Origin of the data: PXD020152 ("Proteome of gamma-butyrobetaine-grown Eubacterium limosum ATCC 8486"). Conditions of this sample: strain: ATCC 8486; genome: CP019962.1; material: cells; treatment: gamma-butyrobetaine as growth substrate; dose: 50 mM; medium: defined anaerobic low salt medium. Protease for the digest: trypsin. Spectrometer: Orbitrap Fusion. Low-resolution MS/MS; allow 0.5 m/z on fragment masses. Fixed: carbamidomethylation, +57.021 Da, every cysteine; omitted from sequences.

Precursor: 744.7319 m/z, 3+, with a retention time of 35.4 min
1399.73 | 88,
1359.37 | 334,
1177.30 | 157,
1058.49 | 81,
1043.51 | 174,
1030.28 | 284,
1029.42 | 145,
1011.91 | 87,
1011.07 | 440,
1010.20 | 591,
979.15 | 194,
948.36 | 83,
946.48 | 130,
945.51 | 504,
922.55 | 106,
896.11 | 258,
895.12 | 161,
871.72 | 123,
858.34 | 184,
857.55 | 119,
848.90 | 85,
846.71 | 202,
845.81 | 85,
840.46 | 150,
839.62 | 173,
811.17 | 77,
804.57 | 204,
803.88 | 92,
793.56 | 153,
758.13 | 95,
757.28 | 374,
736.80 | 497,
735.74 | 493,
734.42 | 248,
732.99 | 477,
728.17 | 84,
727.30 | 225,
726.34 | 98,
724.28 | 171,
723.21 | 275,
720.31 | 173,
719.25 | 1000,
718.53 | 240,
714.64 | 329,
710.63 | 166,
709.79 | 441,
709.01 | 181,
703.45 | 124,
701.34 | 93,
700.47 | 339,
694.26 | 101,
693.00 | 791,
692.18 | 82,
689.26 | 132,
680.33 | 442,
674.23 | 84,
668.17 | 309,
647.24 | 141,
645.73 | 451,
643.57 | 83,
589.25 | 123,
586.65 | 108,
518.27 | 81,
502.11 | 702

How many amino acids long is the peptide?
20 residues.

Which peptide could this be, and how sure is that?
VLTEVAIMADKLDVSEELTR (confidence 0.99)

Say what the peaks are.
518.27	y(4)
647.24	y(5)
734.42	y(6)
948.36	y(8)
845.81	y(15)²⁺
674.23	y(18)³⁺
726.34	b(7)
857.55	b(8)
1043.51	b(10)
1399.73	b(13)
700.47	b(13)²⁺
793.56	b(15)²⁺
858.34	b(16)²⁺
922.55	b(17)²⁺
979.15	b(18)²⁺
1029.42	b(19)²⁺
586.65	b(11)²⁺ or y(10)-H2O²⁺

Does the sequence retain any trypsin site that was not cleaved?
1 missed: after K11.

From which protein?
YicC family protein (B2M23_10000, A0AAC9QUG9), residues 206 to 225 (other genes whose proteins hold it: 1).

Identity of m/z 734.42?
m/z 734.42 is assigned as y(6), that is, the last 6 residues (SEELTR), charge 1+.

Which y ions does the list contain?
y4, y5, y6, y8, y15 and y18.